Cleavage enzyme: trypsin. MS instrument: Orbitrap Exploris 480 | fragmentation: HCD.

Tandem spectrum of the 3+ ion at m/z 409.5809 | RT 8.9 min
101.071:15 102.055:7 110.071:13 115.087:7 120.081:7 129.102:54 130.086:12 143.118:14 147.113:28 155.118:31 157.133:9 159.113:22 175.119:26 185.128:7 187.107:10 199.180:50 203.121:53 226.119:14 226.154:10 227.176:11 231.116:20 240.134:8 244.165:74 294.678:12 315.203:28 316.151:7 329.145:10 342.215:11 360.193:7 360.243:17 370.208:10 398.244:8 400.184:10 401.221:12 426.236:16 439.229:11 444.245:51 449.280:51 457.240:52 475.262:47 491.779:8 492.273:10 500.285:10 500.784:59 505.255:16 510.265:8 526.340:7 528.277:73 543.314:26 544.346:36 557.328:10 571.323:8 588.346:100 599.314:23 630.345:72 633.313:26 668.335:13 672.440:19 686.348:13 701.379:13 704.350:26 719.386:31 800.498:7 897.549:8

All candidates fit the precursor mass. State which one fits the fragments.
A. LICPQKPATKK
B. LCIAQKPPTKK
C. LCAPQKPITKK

Option: A; peptide: LICPQKPATKK. b and y ion matches: 9 for A, 6 for B and 3 for C.

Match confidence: 99%
Fragment assignments:
imm(Q)	101.071
y1-H2O	129.102
y1-NH3	130.086
y1	147.113
a2	199.180
b2	227.176
y8^2	449.280
y9-H2O^2	491.779
y9-NH3^2	492.273
y9^2	500.784
y5-H2O	526.340
y5	544.346
y10^2	557.328
y6	672.440
y7	800.498
y8	897.549